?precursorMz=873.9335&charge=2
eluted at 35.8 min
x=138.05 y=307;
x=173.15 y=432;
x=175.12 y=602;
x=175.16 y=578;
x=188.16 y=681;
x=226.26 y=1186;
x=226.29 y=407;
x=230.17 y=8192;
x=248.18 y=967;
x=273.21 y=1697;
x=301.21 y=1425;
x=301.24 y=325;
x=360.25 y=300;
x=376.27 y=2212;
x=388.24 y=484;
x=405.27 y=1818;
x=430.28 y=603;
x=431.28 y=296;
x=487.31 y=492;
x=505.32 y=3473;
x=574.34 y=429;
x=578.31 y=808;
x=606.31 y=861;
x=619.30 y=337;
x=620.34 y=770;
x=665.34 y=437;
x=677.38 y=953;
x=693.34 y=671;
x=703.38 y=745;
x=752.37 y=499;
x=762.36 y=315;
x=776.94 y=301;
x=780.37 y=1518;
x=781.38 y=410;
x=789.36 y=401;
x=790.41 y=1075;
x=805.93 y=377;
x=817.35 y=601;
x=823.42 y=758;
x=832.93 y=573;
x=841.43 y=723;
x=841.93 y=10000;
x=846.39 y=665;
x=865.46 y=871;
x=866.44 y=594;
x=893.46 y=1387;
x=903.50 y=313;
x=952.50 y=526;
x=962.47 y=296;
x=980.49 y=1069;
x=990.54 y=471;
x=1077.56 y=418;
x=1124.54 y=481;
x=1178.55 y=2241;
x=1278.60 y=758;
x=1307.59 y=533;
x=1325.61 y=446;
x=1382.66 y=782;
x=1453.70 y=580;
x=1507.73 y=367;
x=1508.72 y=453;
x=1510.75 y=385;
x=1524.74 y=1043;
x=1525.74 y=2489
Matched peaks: p-CH4SO 2+ 841.93 | tag ion 230.17 | y2 505.32 | b9-CH4SO 1178.55 | y1 376.27 | a1 273.21 | b5 780.37 | b1 301.21 | b6 893.46 | y5-CH4SO 790.41 | b7 980.49 | a6 865.46 | b3 606.31 | a3 578.31 | y10-CH4SO 1382.66 | y3 620.34 | y4-CH4SO 703.38 | b4 693.34 | b10-CH4SO 1307.59 | a7 952.50 | a5 752.37 | y2-H2O 487.31 | b2 388.24 | y8-NH3 1124.54 | a4 665.34 | y8-CH4SO 1077.56 | b5-H2O 762.36 | y6-CH4SO 903.50 | a2 360.25 | b7-H2O 962.47
Peptide: (tmt)-ASW(diox)SSLSM(ox)DEK(tmt) [good]
PTMs: a TMT 6/10/11-plex tag on the N-terminus, dioxidation on W3, oxidation on M8 and a TMT 6/10/11-plex tag on K11; Elemental formula: C68[13C]8H121N15[15N]2O27S; Precursor error: -1.3 ppm; Share of listed intensity explained: 67%; Protein: Cytochrome c oxidase subunit 4 isoform 1, mitochondrial (COX4I1, P13073); Location: 68-78

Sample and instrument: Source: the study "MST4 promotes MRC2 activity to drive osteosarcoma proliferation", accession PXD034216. Species sampled: Homo sapiens. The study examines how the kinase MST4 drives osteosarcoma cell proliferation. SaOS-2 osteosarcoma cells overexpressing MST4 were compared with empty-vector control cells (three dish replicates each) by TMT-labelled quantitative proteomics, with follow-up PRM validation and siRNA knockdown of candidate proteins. The proteins underwent trypsin digestion. The peptide ions were fragmented by HCD; the mass spectrometer was Orbitrap Fusion.